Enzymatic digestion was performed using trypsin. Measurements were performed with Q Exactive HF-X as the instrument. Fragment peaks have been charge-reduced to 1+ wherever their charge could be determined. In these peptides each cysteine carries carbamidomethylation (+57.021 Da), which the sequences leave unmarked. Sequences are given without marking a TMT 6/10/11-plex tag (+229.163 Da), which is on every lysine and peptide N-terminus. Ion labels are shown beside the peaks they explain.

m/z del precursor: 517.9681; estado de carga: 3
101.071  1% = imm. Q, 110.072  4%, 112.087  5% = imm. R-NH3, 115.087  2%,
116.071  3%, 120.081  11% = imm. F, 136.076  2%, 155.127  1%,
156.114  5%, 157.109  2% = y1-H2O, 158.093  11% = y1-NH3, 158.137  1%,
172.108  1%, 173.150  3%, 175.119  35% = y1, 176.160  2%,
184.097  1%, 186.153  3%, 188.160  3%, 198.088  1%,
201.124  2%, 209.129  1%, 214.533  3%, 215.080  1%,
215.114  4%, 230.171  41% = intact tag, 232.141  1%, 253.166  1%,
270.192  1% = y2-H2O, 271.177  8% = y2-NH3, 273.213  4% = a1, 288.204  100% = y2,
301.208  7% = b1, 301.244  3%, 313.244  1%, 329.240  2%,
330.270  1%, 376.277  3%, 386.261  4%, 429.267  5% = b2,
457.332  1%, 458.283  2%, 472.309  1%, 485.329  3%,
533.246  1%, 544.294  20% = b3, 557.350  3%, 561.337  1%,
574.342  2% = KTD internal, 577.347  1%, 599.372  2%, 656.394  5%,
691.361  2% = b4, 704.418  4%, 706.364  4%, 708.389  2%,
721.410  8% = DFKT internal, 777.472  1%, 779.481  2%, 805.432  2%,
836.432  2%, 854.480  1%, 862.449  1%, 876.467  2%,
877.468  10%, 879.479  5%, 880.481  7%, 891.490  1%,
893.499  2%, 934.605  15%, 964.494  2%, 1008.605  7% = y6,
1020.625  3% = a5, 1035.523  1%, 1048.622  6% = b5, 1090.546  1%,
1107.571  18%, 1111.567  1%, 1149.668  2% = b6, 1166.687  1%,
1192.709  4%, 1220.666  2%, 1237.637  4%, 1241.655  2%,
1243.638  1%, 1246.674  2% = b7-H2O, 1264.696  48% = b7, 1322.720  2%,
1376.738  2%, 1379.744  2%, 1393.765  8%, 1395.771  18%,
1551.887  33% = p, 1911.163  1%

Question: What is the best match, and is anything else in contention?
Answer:
* AQDFKTDLR | high, 99%

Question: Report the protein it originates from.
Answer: Histone H3.3 (H3-3A, P84243), residues 76 to 84 (shared; other genes: 3).

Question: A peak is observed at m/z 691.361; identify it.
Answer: The annotation at m/z 691.361 is b4, which stands for the first 4 residues (AQDF), charge 1+.

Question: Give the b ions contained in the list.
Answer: b1, b2, b3, b4, b5, b6 and b7.

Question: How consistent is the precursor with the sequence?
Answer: Calculated m/z: 517.9680; error: +0.2 ppm.